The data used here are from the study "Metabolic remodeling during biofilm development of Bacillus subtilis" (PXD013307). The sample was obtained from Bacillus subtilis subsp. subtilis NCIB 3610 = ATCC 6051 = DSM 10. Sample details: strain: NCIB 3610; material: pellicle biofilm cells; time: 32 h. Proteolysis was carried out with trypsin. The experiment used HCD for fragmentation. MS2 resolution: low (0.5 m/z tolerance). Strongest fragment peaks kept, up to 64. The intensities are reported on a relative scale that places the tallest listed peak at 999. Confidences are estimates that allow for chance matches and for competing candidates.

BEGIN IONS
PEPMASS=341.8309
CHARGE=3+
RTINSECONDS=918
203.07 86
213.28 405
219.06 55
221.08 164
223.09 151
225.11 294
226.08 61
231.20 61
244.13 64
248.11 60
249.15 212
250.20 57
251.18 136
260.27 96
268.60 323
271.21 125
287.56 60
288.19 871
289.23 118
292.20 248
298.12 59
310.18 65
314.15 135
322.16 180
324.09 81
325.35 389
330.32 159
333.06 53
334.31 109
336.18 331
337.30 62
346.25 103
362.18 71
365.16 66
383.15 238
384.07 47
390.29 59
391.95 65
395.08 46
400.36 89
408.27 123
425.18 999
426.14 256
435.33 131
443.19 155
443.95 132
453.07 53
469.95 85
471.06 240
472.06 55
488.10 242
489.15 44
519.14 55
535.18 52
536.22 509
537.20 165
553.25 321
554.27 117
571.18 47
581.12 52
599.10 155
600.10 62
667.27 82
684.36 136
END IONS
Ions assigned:
| m/z | ion |
|---|---|
| 213.28 | y3^2+ |
| 225.11 | b2 |
| 288.19 | y2 |
| 400.36 | y6^2+ |
| 425.18 | y3 |
| 426.14 | y3 isotope |
| 453.07 | b4-H2O |
| 471.06 | b4 |
| 472.06 | b4 isotope |
| 553.25 | y4 |
| 554.27 | y4 isotope |
| 581.12 | b5-H2O |
| 599.10 | b5 |
| 600.10 | b5 isotope |
| 684.36 | y5 |
Likeliest peptide: HSDMQHIR (confidence 0.99)
Mods: none; Elemental formula: C41H66N16O13S; Error: -0.7 ppm; Backbone bonds with an ion: 5 of 7; From protein: 3-oxo-glucose-6-phosphate:glutamate aminotransferase (ntdA, O07566); Residues: 202-209; Taxon: Bacillus subtilis; Observed mass: 1022.471 Da